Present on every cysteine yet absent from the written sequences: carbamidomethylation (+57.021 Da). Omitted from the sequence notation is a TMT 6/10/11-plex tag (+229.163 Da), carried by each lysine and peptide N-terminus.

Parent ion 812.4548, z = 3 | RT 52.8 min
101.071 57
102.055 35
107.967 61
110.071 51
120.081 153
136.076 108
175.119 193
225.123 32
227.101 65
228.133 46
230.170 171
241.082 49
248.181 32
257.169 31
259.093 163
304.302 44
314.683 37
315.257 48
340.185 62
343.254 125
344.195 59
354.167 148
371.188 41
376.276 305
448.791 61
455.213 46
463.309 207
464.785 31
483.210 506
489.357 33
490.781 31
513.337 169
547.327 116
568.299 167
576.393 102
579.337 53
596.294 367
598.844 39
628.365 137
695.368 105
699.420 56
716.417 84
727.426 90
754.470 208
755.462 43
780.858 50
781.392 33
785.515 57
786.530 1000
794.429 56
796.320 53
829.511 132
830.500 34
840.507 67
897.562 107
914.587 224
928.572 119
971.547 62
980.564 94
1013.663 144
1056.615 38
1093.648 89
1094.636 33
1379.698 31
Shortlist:
1. LPEFIVQTGSYMLVDHK, 0.99
PTMs: only the fixed ones; Theoretical neutral mass: 2434.3336 Da; Precursor error: +3.7 ppm; Intensity explained: 29%; Measured neutral mass: 2434.343 Da
Matched peaks:
ion	m/z
y_1	376.276
y_2	513.337
y_2++	257.169
y_3	628.365
y_3++	314.683
y_4	727.426
y_5	840.507
y_6	971.547
y_10	1379.698
b_1	343.254
b_4	716.417
b_5	829.511
b_6	928.572
b_7	1056.615
a_1	315.257
Imm-Q	101.071
Imm-E	102.055
Imm-H	110.071
Imm-F	120.081
Imm-Y	136.076
whole tag	230.170

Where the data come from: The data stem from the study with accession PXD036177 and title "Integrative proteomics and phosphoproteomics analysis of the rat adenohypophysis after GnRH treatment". The origin of the sample is Rattus norvegicus. Digestion of the proteins employed trypsin. Spectra from Q Exactive HF, fragmentation method HCD.